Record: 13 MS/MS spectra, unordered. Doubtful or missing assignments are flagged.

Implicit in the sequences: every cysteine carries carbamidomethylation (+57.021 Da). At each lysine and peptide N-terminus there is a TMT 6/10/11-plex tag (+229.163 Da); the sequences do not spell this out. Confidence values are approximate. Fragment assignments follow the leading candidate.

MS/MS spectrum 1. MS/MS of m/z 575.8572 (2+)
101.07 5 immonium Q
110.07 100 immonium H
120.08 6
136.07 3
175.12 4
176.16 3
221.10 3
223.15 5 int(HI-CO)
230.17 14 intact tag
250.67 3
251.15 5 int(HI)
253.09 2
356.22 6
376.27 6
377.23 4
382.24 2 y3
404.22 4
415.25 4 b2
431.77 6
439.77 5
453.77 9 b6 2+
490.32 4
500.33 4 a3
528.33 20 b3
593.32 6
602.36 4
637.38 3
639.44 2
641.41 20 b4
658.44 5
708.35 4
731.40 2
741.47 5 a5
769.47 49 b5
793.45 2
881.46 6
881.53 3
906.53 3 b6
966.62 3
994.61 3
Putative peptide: QGILQHII, probability 50%

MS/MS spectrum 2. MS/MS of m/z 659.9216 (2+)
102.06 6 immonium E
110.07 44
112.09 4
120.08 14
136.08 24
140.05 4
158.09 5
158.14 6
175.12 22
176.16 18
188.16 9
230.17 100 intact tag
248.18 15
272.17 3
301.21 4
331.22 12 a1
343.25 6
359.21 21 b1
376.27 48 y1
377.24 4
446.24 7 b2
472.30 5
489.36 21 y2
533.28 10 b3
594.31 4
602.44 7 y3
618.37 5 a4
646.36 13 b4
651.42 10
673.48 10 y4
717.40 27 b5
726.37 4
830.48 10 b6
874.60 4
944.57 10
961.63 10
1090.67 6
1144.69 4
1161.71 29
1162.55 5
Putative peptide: ESSLAILK, probability 95%

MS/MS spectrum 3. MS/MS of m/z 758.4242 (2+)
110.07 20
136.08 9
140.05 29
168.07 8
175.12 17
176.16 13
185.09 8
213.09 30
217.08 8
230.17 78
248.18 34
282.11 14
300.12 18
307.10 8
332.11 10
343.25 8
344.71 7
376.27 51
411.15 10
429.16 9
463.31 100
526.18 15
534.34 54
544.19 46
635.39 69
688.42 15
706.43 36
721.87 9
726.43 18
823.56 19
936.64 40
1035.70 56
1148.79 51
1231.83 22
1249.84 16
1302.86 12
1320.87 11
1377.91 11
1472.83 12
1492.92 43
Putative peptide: no reliable match

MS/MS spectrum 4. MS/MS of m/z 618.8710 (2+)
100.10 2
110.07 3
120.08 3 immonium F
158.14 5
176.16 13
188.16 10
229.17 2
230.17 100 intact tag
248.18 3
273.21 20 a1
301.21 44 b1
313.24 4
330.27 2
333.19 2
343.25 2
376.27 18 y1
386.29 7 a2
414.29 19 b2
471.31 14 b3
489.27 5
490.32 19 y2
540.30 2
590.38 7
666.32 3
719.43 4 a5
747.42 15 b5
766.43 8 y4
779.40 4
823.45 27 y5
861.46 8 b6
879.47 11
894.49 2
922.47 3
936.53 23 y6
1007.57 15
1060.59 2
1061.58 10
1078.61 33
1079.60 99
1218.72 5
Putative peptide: ALGFENK, probability 70%

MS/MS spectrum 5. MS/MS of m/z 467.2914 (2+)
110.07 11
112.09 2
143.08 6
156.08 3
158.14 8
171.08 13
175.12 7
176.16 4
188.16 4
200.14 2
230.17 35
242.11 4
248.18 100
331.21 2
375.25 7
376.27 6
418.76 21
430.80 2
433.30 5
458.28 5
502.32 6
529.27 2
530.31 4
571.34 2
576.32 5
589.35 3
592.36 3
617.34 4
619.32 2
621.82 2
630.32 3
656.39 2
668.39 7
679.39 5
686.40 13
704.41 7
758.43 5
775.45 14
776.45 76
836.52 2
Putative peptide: not identified

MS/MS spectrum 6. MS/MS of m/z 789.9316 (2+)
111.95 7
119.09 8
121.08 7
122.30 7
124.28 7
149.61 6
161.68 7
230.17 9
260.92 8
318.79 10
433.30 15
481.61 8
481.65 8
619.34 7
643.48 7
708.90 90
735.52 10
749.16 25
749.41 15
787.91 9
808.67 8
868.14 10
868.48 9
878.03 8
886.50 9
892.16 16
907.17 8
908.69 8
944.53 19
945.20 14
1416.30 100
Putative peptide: none found

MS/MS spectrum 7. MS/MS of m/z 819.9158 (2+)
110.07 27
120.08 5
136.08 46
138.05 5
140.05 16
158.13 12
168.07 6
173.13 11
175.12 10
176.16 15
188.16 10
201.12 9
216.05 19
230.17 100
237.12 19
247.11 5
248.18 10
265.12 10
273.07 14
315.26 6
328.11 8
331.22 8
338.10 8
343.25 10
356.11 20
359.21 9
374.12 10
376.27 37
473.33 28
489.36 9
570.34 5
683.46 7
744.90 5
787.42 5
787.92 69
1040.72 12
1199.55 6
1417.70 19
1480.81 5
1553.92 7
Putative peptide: unknown

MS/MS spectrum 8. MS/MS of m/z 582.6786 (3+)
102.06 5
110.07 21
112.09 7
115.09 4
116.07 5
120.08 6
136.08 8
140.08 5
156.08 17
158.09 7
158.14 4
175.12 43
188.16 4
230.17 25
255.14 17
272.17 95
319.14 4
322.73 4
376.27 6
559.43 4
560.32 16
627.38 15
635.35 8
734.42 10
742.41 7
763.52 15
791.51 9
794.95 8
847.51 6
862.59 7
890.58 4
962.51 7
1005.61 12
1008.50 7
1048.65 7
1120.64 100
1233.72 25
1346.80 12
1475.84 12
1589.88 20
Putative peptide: none found

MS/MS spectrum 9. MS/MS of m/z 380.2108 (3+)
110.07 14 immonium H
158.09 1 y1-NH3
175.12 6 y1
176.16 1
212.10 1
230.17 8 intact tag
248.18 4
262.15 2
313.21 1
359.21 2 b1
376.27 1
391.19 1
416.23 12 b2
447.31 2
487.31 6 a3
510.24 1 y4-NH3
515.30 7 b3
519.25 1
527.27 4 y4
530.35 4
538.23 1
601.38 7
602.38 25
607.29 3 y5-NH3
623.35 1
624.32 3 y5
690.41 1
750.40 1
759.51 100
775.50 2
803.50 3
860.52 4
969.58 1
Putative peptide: EGVPNTHR, probability 90%

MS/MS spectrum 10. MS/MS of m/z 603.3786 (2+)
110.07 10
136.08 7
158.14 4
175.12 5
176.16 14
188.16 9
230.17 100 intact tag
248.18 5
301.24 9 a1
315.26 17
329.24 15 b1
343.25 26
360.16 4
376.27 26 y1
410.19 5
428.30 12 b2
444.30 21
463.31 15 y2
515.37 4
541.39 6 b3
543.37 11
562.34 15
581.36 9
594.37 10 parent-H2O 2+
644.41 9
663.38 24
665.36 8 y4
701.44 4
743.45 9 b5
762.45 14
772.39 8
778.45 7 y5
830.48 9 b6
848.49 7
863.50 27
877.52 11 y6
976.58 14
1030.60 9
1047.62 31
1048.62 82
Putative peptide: VVISDSK, probability 75%

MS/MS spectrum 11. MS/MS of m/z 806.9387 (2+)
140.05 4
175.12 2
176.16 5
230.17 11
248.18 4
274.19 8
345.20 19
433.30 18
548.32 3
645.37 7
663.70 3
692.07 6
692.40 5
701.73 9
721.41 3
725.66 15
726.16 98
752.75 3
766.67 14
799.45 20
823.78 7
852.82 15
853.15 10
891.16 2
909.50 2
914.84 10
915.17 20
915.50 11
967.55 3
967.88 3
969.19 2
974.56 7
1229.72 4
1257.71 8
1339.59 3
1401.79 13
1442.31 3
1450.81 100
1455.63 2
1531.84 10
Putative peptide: unidentified

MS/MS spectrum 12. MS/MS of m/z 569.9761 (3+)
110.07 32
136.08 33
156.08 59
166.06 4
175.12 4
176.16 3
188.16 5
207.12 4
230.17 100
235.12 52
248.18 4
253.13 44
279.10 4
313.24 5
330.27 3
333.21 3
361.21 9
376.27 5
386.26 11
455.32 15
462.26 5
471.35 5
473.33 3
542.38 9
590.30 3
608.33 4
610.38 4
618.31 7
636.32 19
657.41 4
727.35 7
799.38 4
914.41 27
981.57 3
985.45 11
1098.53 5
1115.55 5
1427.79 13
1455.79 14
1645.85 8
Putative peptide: unidentified

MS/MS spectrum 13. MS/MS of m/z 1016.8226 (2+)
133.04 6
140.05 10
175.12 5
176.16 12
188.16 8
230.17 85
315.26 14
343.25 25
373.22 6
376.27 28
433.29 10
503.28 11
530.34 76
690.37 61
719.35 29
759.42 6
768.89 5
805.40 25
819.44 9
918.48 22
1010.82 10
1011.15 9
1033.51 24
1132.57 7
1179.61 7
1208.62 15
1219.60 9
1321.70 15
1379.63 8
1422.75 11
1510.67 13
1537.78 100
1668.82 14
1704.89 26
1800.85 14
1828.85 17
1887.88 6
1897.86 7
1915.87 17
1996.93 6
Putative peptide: unknown

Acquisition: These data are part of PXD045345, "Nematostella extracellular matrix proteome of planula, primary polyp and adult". Derived from Nematostella vectensis. Enzymatic digestion was performed using trypsin. Measurements were performed with Q Exactive as the instrument.